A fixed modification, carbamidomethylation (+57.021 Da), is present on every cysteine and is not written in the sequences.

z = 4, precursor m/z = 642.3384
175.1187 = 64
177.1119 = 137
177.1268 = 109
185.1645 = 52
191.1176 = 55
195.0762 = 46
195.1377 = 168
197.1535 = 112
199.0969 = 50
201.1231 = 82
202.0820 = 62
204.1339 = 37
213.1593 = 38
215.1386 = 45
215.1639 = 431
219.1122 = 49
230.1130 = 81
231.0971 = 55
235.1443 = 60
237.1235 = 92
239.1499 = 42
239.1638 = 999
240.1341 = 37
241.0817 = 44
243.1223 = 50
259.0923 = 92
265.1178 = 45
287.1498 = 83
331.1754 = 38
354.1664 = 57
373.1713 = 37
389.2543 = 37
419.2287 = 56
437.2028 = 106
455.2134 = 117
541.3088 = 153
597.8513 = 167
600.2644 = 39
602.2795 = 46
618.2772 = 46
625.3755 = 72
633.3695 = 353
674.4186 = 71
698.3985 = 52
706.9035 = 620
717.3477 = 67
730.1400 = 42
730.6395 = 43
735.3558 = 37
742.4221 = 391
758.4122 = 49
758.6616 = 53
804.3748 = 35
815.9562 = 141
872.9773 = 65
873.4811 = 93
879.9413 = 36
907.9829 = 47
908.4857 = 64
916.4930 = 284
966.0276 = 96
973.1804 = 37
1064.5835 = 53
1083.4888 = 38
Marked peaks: y1 at 175.12 | y9^2 at 541.31 | y10^2 at 597.85 | y11^2 at 633.37 | y12^2 at 706.90 | y13^2 at 742.42 | y14^2 at 815.96 | y15^2 at 872.98 | y16^2 at 916.49 | y17^2 at 966.03 | b2 at 259.09 | b6 at 735.36 | b9 at 1083.49 | y9-NH3 at 1064.58 | y16-NH3^2 at 907.98 | b2-H2O at 241.08 | b3-H2O at 354.17 | b4-H2O at 455.21 | b5-H2O at 618.28 | b6-H2O at 717.35 | b7-H2O at 804.37 | a2 at 231.10 | int FA-CO at 191.12 | int IS at 201.12 | int SN at 202.08 | int LT at 215.14 | int FA at 219.11 | int TY-CO at 237.12 | int TY at 265.12 | int FAIS at 419.23 | y15^2 M+1 at 873.48 | y16-NH3^2 M+1 at 908.49
Sequences that fit:
#1 EELTYVSNFAFAISSYTRKLAR 99%
Modified residues: none
Formula: C117H180N30O35
Explained intensity: 53%
Cleavages seen: 11 of 21
Measured neutral mass: 2565.324 Da
Residues whose order the peaks leave open: L3-Y5, S14-A21

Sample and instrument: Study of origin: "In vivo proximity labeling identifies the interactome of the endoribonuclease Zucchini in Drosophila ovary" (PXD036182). The biological source of the sample is Drosophila melanogaster. Recorded for this sample: material: ovary; extract: streptavidin-enriched biotinylated peptides. Proteins were cut into peptides with trypsin. Note that the data were acquired on Orbitrap Eclipse with HCD fragmentation.